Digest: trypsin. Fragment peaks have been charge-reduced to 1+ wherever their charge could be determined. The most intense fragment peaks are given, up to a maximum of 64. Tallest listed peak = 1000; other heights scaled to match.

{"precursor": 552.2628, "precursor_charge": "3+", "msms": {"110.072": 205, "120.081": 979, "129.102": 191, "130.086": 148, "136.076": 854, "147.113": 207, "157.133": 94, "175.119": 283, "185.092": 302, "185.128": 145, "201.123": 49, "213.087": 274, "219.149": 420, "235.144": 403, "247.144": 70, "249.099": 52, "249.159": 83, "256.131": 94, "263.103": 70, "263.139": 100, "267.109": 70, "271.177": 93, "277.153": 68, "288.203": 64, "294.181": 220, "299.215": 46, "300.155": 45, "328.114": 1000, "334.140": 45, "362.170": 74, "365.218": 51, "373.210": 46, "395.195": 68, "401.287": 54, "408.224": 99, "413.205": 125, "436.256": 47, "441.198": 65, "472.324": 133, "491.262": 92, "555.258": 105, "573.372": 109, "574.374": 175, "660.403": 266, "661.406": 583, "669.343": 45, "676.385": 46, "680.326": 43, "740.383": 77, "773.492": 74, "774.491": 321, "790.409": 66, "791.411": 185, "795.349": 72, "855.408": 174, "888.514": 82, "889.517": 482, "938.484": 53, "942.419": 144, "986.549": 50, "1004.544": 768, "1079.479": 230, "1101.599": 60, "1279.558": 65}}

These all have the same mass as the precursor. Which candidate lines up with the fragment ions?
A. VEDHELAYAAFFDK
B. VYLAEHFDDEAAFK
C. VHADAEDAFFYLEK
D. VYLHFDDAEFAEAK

B, peptide VYLAEHFDDEAAFK.

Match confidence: secure
Labelled peaks: [(110.072, "Imm-H"), (120.081, "Imm-F"), (129.102, "y1-H2O"), (130.086, "y1-NH3"), (136.076, "Imm-Y"), (147.113, "y1"), (235.144, "a2"), (263.139, "b2"), (277.153, "y2-NH3"), (294.181, "y2"), (365.218, "y3"), (436.256, "y4"), (680.326, "y6"), (795.349, "y7"), (942.419, "y8"), (1079.479, "y9"), (1279.558, "y11")]